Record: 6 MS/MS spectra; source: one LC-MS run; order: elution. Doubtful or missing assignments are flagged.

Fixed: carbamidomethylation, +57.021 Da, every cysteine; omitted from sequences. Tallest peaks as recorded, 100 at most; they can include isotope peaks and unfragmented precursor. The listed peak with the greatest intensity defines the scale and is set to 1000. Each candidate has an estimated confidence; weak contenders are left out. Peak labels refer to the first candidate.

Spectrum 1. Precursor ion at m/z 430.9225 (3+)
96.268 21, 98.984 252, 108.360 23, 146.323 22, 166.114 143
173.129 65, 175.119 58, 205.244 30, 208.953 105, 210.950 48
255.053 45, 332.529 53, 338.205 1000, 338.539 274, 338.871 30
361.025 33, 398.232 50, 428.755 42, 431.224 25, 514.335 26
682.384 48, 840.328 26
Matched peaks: -
Putative peptide: unassigned

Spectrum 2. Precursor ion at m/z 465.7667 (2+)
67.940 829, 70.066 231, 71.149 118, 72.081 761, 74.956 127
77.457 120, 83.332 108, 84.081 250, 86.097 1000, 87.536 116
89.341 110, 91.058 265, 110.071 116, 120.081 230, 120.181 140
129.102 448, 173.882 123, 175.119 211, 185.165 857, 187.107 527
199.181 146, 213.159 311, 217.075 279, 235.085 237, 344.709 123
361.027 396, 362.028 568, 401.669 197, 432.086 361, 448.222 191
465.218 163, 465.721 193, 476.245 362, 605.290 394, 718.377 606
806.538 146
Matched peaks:
72.081 immonium V
86.097 immonium L/I
175.119 y(1)
185.165 a(2)
213.159 b(2)
476.245 y(4)
605.290 y(5)
718.377 y(6)
Putative peptide: VLLEAETR, medium

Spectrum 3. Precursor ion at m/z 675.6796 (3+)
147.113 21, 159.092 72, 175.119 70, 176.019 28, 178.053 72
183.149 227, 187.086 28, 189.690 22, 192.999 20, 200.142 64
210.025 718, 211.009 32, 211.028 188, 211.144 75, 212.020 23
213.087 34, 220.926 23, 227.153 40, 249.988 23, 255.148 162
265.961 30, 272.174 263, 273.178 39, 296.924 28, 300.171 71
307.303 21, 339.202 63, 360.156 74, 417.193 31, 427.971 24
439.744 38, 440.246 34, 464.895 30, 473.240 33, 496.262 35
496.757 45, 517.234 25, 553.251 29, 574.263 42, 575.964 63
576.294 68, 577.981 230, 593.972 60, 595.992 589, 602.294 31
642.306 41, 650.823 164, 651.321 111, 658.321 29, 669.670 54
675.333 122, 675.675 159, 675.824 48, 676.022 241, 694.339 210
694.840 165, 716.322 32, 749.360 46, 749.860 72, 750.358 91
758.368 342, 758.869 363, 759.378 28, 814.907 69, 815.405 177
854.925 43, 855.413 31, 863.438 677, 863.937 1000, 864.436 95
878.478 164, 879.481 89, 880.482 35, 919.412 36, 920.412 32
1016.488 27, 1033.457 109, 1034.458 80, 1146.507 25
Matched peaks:
159.092 immonium W
175.119 y(1)
272.174 a(2)
273.178 a(2) 13C
300.171 b(2)
339.202 internal-PIQ
496.262 y(7)^2+
575.964 y(14)^3+
576.294 y(14)^3+ 13C
602.294 y(9)^2+
642.306 y(10)-NH3^2+
650.823 y(10)^2+
651.321 y(10)^2+ 13C
694.339 y(11)^2+
694.840 y(11)^2+ 13C
749.360 y(12)-H2O^2+
749.860 y(12)-NH3^2+
750.358 y(12)-NH3^2+ 13C
758.368 y(12)^2+
758.869 y(12)^2+ 13C
759.378 y(12)^2+ 13C2
814.907 y(13)^2+
854.925 y(14)-NH3^2+
863.438 y(14)^2+
863.937 y(14)^2+ 13C
864.436 y(14)^2+ 13C2
Putative peptide: WLPIQSPPDREFQQQR, high
Molecular formula: C91H137N27O26
Backbone bonds with an ion: 8 of 15
Residues the ladder does not order: W1-L2, P8-D9, R10-Q15
Likely interfering peptide: EMRPGYGQNLPDFIMKK [z=3] - y(1) 147.113, b(3) 417.193, y(7) 878.478, b(8) 919.412, b(9) 1033.457

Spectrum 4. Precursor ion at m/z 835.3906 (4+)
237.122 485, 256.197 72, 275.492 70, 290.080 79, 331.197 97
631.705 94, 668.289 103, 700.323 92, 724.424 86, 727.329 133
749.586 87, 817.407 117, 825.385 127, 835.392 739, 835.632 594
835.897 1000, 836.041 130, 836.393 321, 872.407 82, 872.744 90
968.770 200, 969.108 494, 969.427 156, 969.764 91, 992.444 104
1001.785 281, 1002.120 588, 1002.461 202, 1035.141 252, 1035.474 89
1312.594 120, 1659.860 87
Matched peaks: -
Putative peptide: unknown

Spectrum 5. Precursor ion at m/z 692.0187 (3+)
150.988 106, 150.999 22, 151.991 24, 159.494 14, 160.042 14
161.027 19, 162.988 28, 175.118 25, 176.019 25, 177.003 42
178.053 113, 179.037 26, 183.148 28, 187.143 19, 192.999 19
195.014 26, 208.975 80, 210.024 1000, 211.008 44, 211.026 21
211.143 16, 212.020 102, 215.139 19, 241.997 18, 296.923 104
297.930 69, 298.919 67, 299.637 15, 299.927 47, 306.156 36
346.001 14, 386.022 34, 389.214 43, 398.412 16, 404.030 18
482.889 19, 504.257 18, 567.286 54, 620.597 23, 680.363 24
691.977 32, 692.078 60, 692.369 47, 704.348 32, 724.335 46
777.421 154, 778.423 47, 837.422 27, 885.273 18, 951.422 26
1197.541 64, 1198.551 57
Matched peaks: -
Putative peptide: no confident match

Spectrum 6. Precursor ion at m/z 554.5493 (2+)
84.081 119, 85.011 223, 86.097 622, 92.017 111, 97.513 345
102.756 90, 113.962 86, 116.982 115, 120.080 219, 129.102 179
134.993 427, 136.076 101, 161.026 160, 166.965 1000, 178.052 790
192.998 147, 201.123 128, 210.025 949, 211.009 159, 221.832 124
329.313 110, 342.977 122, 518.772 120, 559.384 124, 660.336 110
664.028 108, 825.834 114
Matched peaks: -
Putative peptide: not identified

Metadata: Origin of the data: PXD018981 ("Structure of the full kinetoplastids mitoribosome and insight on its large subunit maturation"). Species listed for the study: Leishmania tarentolae and Trypanosoma cruzi cruzi. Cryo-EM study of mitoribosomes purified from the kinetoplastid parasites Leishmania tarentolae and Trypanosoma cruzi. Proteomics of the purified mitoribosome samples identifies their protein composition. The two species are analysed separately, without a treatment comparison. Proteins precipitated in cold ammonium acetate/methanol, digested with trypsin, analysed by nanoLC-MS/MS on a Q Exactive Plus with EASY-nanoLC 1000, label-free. Proteins were digested with trypsin.